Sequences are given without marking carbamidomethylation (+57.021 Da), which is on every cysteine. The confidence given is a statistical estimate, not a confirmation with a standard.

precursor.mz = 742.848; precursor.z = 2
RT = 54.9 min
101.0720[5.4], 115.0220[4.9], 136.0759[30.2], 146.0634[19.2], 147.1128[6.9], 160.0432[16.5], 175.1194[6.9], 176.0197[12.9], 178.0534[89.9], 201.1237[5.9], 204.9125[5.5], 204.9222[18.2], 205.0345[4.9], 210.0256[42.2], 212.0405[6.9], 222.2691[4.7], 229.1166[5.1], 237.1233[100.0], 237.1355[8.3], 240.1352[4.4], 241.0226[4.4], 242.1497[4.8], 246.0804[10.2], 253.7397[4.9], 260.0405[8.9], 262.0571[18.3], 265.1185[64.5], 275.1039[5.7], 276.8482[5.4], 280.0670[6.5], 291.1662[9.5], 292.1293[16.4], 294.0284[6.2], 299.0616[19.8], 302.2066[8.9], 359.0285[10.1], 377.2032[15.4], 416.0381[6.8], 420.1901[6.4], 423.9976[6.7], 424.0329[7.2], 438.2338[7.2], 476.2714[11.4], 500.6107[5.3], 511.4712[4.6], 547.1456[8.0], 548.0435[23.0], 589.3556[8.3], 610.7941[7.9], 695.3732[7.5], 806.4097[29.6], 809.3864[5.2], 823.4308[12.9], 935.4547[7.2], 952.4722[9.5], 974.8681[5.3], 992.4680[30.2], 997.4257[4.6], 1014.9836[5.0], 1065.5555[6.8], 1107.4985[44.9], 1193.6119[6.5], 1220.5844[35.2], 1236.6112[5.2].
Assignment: TYLDGEGCIVTEK (fairly high, 90%)
Modifications: only the fixed ones | Elemental formula: C63H101N15O24S | Share of listed intensity explained: 43% | Backbone bonds with an ion: 9 of 12 | Taxon: Homo sapiens | Residues whose order the peaks leave open: T1-Y2, G7-C8, T11-E12
Assigned peaks: [(147.1128, "y1"), (377.2032, "y3"), (476.2714, "y4"), (589.3556, "y5"), (806.4097, "y7"), (935.4547, "y8"), (992.4680, "y9"), (1107.4985, "y10"), (1220.5844, "y11"), (610.7941, "y11^2+"), (265.1185, "b2"), (237.1233, "a2"), (201.1237, "internal VT"), (229.1166, "internal LD"), (136.0759, "Imm-Y")]
Looks chimeric with: YQQLEGAGTVFGSK, charge 2, m/z 742.87; its peaks: y3 291.1662, b2 292.1293, b3 420.1901, y4 438.2338, y7 695.3732, y9 823.4308, y10 952.4722, y11 1065.5555, y12 1193.6119

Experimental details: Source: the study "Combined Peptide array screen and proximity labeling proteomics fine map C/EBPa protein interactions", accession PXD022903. The material is from Homo sapiens. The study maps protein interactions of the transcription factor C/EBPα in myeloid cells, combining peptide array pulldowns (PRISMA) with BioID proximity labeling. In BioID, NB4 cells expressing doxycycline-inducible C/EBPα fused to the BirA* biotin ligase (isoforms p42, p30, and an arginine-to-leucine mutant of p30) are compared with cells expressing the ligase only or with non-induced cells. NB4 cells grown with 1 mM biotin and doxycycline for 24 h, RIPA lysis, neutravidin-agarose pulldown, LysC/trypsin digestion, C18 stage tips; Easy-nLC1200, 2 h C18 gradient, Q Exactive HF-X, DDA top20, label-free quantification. The sample: strain: NB4; material: cells; extract: neutravidin pulldown of biotinylated proteins; method: BioID, label-free DDA, Q Exactive HF-X. The digestion used trypsin. Fragmentation by HCD.